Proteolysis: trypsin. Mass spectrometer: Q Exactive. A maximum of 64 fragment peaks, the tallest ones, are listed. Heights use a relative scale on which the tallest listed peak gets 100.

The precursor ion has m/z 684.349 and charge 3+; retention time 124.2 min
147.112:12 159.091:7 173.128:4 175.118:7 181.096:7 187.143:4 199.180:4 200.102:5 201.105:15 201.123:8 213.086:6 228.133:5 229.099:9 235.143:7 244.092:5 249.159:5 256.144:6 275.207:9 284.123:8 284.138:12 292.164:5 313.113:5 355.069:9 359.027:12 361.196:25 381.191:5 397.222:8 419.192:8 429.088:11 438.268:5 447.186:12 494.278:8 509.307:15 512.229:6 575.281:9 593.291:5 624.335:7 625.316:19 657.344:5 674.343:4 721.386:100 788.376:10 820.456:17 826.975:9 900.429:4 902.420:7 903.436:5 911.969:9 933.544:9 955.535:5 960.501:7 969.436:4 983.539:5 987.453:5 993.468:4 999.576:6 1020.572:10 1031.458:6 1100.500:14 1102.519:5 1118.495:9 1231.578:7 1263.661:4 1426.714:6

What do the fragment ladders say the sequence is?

Precursor m/z 684.349 at 3+ works out to 2050.025 Da neutral mass.

The y series goes from the C-terminus, and its starting value is water plus a proton (19.018):
y1 147.112: +128.094 = K
y2 275.207: +128.095 = K
y3 438.268: +163.061 = Y
y4 509.307: +71.039 = A
y5 624.335: +115.028 = D
y6 721.386: +97.051 = P
y7 820.456: +99.070 = V
y8 933.544: +113.088 = L/I
y9 1020.572: +87.028 = S
y11 1263.661: +243.089 = a gap consistent with D + Q, or E + N, or G + W
y12 1426.714: +163.053 = Y
The last y ion falls 624.32 short of MH+, which corresponds to a gap, left open

b ladder, starting at 1.007 for a proton, read from the N-terminus:
b2 229.099: +228.092 = a gap consistent with D + L/I, or E + V, or M + P, or N + N
b4 512.229: +283.130 = a gap consistent with P + W
b5 625.316: +113.087 = L/I
b6 788.376: +163.060 = Y
b7 902.420: +114.044 = N
b8 1031.458: +129.038 = E
b9 1118.495: +87.037 = S
b10 1231.578: +113.083 = L/I

From these steps alone: <gap 228.092><gap 283.130>LYNESLVPDAYKK. Leu and Ile weigh the same, so both are written L.

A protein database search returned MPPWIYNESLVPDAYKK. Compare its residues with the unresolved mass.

MP weighs 228.093, for the gap of 228.092.
PW weighs 283.132, for the gap of 283.130.
The peptide's calculated mass is 2050.023 Da.

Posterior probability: 99%
Interpreted peaks: 721.386 -> y6+, 361.196 -> y6++, 625.316 -> b5+, 820.456 -> y7+, 201.105 -> a2+, 509.307 -> y4+, 447.186 -> internal PDAY, 284.138 -> internal PW, 147.112 -> y1+, 1020.572 -> y9+, 788.376 -> b6+, 229.099 -> b2+, 911.969 -> y15++, 275.207 -> y2+, 933.544 -> y8+, 575.281 -> internal PDAYK, 1118.495 -> b9+, 397.222 -> internal PWI, 284.123 -> internal PDA, 494.278 -> internal PPWI, 201.123 -> internal SL, 1231.578 -> b10+, 902.420 -> b7+, 960.501 -> y16++, 159.091 -> imm. W, 624.335 -> y5+, 1426.714 -> y12+, 213.086 -> internal PD, 512.229 -> b4+, 256.144 -> internal PW-CO, 1031.458 -> b8+, 438.268 -> y3+, 292.164 -> internal YK, 381.191 -> internal PPW, 244.092 -> internal NE, 173.128 -> internal SL-CO, 1263.661 -> y11+